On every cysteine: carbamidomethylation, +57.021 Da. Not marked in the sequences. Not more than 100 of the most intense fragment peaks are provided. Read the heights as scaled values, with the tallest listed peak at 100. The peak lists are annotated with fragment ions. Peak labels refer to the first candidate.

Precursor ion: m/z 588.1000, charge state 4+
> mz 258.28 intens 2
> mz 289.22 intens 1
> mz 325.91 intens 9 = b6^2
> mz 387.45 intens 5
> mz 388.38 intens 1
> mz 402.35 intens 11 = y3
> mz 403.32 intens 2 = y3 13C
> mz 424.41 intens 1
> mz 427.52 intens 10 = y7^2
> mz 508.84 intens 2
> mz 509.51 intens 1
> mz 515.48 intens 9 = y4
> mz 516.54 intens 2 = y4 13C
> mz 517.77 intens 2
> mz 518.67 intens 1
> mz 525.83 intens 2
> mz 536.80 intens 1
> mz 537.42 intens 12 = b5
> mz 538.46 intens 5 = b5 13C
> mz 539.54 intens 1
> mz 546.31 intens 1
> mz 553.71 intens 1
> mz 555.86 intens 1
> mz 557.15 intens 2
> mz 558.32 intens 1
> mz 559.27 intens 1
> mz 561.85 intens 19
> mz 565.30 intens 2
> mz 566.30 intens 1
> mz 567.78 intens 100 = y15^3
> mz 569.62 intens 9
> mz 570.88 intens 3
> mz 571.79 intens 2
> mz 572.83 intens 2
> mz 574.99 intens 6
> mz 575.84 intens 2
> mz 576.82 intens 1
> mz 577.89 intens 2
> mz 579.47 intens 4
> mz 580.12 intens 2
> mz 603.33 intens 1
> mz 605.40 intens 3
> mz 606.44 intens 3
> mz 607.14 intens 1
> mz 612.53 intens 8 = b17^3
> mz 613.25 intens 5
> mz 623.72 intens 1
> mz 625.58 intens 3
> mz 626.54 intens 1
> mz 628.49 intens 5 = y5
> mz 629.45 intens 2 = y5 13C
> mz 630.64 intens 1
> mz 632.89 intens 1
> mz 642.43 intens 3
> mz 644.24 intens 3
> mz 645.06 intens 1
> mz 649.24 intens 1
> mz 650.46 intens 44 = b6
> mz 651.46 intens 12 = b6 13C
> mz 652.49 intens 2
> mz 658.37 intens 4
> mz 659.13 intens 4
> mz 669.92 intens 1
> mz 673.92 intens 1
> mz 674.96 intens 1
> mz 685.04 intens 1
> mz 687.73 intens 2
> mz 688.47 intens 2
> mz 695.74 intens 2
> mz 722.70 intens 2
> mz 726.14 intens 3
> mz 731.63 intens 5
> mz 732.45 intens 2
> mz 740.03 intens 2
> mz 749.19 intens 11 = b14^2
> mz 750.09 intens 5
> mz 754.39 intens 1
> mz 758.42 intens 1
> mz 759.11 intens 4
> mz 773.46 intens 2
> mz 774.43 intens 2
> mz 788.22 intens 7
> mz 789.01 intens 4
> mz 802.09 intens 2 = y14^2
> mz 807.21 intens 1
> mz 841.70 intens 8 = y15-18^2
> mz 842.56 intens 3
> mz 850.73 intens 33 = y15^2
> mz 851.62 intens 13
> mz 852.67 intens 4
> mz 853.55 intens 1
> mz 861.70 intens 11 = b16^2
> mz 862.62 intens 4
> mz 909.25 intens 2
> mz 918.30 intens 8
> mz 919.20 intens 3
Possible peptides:
1. RPVALIPSSIPHEVPQILINR - 99%
PTMs: none; Formula: C107H181N31O28; Calculated monoisotopic mass: 2348.3692 Da; Matched intensity: 58%; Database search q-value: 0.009; Peptide ends: one end was not made by the enzyme; Order taken from the database: R1-L5, S8-V14, P15-Q16, I19-R21

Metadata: Sample details: method: intact protein mass, micrOTOF II ESI-TOF. The protease used was trypsin. Fragmentation by CID. Expect fragment mass errors of up to 0.5 m/z.